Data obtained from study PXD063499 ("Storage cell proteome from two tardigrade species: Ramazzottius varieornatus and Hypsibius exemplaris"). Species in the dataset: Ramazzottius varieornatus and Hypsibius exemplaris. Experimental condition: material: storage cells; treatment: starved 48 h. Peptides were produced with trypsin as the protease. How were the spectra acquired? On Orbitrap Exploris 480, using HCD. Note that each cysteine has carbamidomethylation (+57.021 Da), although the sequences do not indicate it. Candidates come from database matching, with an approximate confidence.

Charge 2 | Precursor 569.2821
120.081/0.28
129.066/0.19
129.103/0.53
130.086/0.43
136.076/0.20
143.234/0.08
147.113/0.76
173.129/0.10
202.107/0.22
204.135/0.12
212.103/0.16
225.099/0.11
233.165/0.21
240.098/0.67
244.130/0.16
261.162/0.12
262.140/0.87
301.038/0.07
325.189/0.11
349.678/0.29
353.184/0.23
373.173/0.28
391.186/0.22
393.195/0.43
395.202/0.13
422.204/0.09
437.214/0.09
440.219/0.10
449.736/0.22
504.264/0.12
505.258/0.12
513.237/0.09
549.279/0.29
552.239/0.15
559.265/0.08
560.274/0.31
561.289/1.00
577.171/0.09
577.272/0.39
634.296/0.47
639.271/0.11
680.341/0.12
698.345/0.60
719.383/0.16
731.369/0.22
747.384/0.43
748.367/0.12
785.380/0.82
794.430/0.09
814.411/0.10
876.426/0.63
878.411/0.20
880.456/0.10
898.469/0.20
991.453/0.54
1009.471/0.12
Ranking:
1) [Gln->pyro-Glu]-QQLSHGIEDK | 99%
Modifications: cyclisation to pyroglutamate on the N-terminus; Molecular formula: C48H76N14O18; Precursor mass error: +3.0 ppm; Matched intensity: 81%; Backbone bonds with an ion: 8 of 9; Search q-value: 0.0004; Order not shown by the fragments: Q1-Q2
Peak assignments: y(1)-18 = 129.10 | y(1)-17 = 130.09 | y(1) = 147.11 | a(2) = 212.10 | internal-SH = 225.10 | b(2) = 240.10 | y(2)-18 = 244.13 | y(2) = 262.14 | a(3) = 325.19 | y(6)^2+ = 349.68 | b(3) = 353.18 | y(3)-18 = 373.17 | y(3) = 391.19 | y(7)^2+ = 393.20 | internal-LSHG = 395.20 | b(4)-18 = 422.20 | internal-HGIE = 437.21 | b(4) = 440.22 | y(8)^2+ = 449.74 | y(4) = 504.26 | y(9)-17^2+ = 505.26 | a(5) = 549.28 | b(5)-18 = 559.27 | parent-18^2+ = 560.27 | y(5) = 561.29 | b(5) = 577.27 | b(6) = 634.30 | y(6)-18 = 680.34 | y(6) = 698.35 | a(7) = 719.38 | b(7) = 747.38 | y(7) = 785.38 | b(8) = 876.43 | y(8)-18 = 880.46 | y(8) = 898.47 | b(9) = 991.45